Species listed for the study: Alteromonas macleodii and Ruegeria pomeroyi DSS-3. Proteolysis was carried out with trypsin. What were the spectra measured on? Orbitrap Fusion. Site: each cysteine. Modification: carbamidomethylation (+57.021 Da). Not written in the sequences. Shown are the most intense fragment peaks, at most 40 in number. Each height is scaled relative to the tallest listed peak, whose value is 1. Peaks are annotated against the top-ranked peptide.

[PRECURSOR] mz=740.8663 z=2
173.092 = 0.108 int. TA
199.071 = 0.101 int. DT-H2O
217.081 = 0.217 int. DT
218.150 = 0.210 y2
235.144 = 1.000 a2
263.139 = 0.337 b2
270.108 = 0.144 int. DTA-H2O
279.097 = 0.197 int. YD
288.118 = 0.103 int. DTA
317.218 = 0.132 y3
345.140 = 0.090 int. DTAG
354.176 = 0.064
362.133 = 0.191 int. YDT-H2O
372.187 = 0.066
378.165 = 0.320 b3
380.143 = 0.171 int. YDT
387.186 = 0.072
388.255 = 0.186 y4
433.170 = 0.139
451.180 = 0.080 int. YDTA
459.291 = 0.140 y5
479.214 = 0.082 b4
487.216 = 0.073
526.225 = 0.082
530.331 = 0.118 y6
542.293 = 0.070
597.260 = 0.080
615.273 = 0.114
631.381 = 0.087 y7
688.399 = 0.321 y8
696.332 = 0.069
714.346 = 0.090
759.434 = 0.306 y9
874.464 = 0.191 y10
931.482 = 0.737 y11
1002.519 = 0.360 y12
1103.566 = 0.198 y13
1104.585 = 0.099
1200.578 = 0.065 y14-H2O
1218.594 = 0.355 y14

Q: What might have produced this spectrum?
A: VYDTAGDAGTAAAVAK [near certain]

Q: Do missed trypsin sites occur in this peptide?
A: It has none.